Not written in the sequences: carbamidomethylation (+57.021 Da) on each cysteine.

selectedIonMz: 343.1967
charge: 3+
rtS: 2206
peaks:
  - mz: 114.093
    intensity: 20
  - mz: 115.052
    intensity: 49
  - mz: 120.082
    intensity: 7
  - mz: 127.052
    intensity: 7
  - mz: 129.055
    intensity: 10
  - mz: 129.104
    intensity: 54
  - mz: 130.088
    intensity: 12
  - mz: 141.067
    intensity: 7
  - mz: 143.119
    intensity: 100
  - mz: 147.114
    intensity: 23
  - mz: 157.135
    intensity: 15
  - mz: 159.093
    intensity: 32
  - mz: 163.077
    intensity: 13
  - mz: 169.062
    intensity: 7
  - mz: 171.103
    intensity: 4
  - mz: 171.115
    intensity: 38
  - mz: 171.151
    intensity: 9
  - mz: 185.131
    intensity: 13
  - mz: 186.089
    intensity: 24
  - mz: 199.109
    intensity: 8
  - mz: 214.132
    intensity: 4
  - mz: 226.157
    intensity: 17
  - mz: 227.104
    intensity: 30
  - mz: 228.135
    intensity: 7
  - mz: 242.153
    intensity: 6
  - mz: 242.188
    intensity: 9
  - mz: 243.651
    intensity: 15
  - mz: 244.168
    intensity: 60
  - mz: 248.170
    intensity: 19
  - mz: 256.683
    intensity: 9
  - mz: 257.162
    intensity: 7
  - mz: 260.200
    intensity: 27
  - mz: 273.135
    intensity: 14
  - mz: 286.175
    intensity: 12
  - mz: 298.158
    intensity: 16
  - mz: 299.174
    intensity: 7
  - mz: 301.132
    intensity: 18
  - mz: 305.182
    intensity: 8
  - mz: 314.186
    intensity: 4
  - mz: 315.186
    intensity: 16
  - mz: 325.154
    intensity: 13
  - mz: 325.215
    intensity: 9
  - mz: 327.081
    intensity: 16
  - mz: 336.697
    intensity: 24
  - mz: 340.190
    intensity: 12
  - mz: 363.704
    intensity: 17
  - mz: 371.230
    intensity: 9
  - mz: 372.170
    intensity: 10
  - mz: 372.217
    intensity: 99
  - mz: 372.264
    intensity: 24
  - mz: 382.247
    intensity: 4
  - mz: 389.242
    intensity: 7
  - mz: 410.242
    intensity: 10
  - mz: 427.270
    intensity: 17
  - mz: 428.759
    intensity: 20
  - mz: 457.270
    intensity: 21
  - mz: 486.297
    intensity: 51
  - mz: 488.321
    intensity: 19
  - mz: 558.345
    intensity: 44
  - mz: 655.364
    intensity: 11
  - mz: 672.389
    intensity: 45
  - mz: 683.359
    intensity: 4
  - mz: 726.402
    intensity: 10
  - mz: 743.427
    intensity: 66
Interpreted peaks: y1 +K at 147.11; y2 +P at 244.17; y3 +K at 372.26; y4 +W at 558.35; y5 +N at 672.39; y5 2+ at 336.70; y6 +A at 743.43; y6 2+ at 372.22; y7 2+ +L at 428.76; y7 3+ at 286.18; y8 2+ +G at 457.27; y8 3+ at 305.18; b2 +GG at 115.05; y1-H2O at 129.10; y1-NH3 at 130.09; y2-H2O at 226.16; y5-NH3 at 655.36; y6-NH3 at 726.40; y6-NH3 2+ at 363.70; internal-GL-CO at 143.12; internal-LA-CO at 157.14; internal-GL at 171.12; internal-LA at 185.13; internal-AN at 186.09; internal-GGL at 228.14; internal-GLA at 242.15; internal-NW-CO at 273.14; internal-LAN at 299.17; internal-NW at 301.13; internal-WK at 315.19; internal-ANW at 372.17; W immonium at 159.09
Sequence: GGGLANWKPK [confident, 99%]
Modifications: none
Calculated monoisotopic mass: 1026.5611 Da
Error: +7.0 ppm
Matched intensity: 69%
Bond coverage: 8 of 9
Protein's organism: Homo sapiens
Residues whose order the peaks leave open: none

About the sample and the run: The specimen is from Homo sapiens. Fragment ions were generated by HCD.